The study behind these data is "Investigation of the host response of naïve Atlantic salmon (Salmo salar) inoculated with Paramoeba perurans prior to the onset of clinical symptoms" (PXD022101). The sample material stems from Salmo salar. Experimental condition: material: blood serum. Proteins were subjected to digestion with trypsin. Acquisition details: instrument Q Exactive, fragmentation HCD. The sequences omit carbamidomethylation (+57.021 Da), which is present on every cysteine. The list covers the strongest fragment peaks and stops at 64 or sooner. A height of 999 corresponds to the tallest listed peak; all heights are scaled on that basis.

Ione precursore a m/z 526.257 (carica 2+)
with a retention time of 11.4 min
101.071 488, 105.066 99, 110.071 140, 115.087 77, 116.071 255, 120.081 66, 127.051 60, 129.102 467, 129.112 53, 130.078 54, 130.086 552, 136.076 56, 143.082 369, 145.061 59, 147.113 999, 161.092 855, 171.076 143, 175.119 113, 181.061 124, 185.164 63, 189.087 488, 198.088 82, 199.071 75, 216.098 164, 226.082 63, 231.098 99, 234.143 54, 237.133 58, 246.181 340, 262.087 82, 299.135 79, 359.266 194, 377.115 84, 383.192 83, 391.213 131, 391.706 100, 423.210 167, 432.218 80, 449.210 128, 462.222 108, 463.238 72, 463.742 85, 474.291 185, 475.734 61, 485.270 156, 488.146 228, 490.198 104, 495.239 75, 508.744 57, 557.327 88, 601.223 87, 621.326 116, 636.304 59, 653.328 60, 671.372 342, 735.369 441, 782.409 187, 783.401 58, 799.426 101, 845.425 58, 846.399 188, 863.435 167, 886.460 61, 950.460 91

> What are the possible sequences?
TSQNM[Oxidation]DLVK
Certainty: almost certain

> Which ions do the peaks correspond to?
Q immonium at 101.071 | y1-H2O at 129.102 | y1-NH3 at 130.086 | y1 at 147.113 | a2 at 161.092 | b2-H2O at 171.076 | b2 at 189.087 | int. SQ-H2O at 198.088 | int. SQ at 216.098 | y2 at 246.181 | int. NM[Oxidation] at 262.087 | b3-H2O at 299.135 | y3 at 359.266 | int. NM[Oxidation]D at 377.115 | y7-H2O^2+ at 423.210 | y7^2+ at 432.218 | y4 at 474.291 | y8^2+ at 475.734 | int. NM[Oxidation]DL at 490.198 | y5-CH4SO at 557.327 | y5 at 621.326 | y6-CH4SO at 671.372 | y6 at 735.369 | y7-CH4SO at 799.426 | y7-H2O at 845.425 | y7-NH3 at 846.399 | y7 at 863.435 | y8-CH4SO at 886.460 | y8 at 950.460

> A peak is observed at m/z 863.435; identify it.
The ion y7 accounts for m/z 863.435: the last 7 residues (QNMDLVK), charge 1+.

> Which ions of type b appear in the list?
b2.